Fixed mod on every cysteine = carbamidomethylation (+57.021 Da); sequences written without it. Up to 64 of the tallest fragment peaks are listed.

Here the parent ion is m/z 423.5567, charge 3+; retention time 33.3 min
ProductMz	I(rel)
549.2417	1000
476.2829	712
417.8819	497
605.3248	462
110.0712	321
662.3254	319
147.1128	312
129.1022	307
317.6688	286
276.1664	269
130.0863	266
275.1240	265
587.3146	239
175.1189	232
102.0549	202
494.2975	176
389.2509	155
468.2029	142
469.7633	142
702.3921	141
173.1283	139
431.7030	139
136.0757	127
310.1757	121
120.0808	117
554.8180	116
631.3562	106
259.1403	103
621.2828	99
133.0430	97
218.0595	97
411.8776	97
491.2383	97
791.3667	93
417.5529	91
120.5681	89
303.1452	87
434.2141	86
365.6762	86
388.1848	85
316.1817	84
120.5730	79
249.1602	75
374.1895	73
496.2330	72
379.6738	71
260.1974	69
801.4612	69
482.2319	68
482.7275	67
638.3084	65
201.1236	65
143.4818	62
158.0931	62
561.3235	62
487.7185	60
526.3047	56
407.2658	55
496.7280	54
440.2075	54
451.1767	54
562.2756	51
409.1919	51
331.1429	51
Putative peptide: CGLHVAHSFLK
P(correct): 99%
Calculated monoisotopic mass: 1267.6496 Da
Precursor error: -1.0 ppm
Matched intensity: 45%
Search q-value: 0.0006
Identified fragments: y1 = 147.1128 | y2 = 260.1974 | y3 = 407.2658 | y4 = 494.2975 | y5 = 631.3562 | y5++ = 316.1817 | y6 = 702.3921 | y7 = 801.4612 | y8++ = 469.7633 | y9++ = 526.3047 | y10++ = 554.8180 | b2 = 218.0595 | b3 = 331.1429 | b4 = 468.2029 | b6 = 638.3084 | b7++ = 388.1848 | b8++ = 431.7030 | y1-H2O = 129.1022 | y1-NH3 = 130.0863 | y4-H2O = 476.2829 | b9-H2O++ = 496.2330 | a1 = 133.0430 | a3 = 303.1452 | a4 = 440.2075 | precursor-H2O+++ = 417.5529 | precursor-NH3+++ = 417.8819 | immonium H = 110.0712 | immonium F = 120.0808
Further peaks fit a co-eluting peptide: YRNDLESLTR [z=3] - y1 = 175.1189 | y2 = 276.1664 | y3 = 389.2509 | b3 = 434.2141 | b4 = 549.2417 | y5 = 605.3248 | b5 = 662.3254 | b6 = 791.3667

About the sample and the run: The enzyme used for digestion was trypsin. MS/MS acquired on Orbitrap Ascend.